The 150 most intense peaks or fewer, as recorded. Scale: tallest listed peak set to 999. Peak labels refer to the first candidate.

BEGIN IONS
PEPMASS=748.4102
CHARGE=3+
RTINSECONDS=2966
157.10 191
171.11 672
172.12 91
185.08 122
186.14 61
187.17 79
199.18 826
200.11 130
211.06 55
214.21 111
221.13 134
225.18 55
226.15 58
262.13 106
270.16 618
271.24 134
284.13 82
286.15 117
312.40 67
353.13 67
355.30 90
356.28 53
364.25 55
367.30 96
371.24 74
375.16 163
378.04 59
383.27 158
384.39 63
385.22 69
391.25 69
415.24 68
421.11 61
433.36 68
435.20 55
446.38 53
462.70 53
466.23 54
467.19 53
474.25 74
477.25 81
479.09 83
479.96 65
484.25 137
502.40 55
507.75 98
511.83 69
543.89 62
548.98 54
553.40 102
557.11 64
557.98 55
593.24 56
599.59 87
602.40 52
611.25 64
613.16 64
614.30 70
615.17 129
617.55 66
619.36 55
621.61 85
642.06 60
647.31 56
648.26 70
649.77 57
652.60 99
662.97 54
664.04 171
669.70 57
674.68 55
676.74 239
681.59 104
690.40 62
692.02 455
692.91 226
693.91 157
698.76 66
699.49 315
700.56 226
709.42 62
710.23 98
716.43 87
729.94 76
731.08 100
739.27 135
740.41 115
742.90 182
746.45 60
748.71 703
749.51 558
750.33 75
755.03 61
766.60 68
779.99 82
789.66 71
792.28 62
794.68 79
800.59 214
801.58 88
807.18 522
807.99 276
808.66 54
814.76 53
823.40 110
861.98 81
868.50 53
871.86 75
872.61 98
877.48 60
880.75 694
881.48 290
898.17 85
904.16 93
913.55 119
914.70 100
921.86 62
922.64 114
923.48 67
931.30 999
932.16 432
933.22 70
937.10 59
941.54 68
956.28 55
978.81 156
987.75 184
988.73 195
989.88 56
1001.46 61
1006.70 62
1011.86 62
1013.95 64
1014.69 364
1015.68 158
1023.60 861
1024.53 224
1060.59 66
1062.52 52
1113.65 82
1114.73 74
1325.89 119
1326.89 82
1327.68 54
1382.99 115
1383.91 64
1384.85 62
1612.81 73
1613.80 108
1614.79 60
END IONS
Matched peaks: a(2) at 171.11, b(2) at 199.18, y(2) at 262.13, b(3) at 270.16, a(4) at 355.30, y(3) at 375.16, b(4) at 383.27, y(4) at 474.25, b(5) at 484.25, y(5) at 602.40, y(13)(2+) at 692.02, y(6) at 699.49, y(7) at 800.59, y(7)+i at 801.58, y(15)(2+) at 807.18, y(16)(2+) at 880.75, y(8) at 913.55, y(17)(2+) at 931.30, y(18)(2+) at 987.75, y(9) at 1014.69, y(9)+i at 1015.68, y(10) at 1113.65, y(12) at 1325.89, y(12)+i at 1326.89, y(15) at 1612.81
Best candidate: VVALTFDDGPDVTLTPKVLDK
Certainty: 99%
Competing matches: none found
Molecular formula: C102H167N23O33
Mass error: -0.4 ppm
Share of listed intensity explained: 36%
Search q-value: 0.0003
Protein: cellulase (Ccel_0286, B8I593)
Observed mass: 2242.209 Da
Order not shown by the fragments: P10-D11, D20-K21

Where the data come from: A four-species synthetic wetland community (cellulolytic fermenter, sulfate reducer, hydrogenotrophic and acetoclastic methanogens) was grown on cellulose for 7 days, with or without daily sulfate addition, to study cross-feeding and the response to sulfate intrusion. Conditions of this sample: organism: Ruminiclostridium cellulolyticum + Desulfovibrio vulgaris + Methanospirillum hungatei + Methanosaeta concilii; strain: H10 + Hildenborough + JF-1 + GP6; material: cells (quad-culture cell pellet); medium: modified VM medium with 10 g/L cellulose. Protease: trypsin. MS/MS on LTQ Orbitrap Elite, fragmentation by HCD. Low-resolution MS/MS; allow 0.5 m/z on fragment masses.